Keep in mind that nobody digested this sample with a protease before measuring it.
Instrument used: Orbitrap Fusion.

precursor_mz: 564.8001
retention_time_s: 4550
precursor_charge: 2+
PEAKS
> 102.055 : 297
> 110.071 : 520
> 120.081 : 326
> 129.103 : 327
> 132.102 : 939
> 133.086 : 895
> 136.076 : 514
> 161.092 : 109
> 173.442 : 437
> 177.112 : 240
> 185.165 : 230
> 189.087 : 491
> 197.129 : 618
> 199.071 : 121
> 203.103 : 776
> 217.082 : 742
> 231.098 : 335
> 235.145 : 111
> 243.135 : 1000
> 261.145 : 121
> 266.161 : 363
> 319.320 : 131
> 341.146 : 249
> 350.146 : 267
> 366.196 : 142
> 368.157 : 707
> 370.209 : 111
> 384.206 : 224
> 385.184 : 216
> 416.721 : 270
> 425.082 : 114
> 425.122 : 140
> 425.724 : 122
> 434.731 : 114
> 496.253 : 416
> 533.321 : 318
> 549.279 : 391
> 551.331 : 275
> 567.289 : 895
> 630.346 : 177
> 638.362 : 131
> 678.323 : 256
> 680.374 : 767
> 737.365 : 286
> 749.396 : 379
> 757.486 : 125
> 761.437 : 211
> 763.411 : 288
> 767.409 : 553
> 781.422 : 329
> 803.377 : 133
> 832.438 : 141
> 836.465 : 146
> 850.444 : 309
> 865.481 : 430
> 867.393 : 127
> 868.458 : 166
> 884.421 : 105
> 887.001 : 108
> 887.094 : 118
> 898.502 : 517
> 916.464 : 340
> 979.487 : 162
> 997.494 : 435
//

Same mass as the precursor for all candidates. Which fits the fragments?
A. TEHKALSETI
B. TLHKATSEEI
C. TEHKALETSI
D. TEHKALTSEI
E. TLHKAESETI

The answer is D. How many b and y ions match? 11 for A, 7 for B, 9 for C, 13 for D and 6 for E.

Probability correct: 99%
What each peak is: immonium E = 102.055, immonium H = 110.071, y1 = 132.102, TS-CO internal = 161.092, TS internal = 189.087, SE-H2O internal = 199.071, a2 = 203.103, SE internal = 217.082, b2 = 231.098, y2-H2O = 243.135, y2 = 261.145, HK internal = 266.161, b3-H2O = 350.146, b3 = 368.157, b8-H2O 2+ = 425.724, b8 2+ = 434.731, b4 = 496.253, b5-H2O = 549.279, b5 = 567.289, b6 = 680.374, y7 = 761.437, b7-H2O = 763.411, b7 = 781.422, b8-H2O = 850.444, b8 = 868.458, y8 = 898.502, b9-H2O = 979.487, b9 = 997.494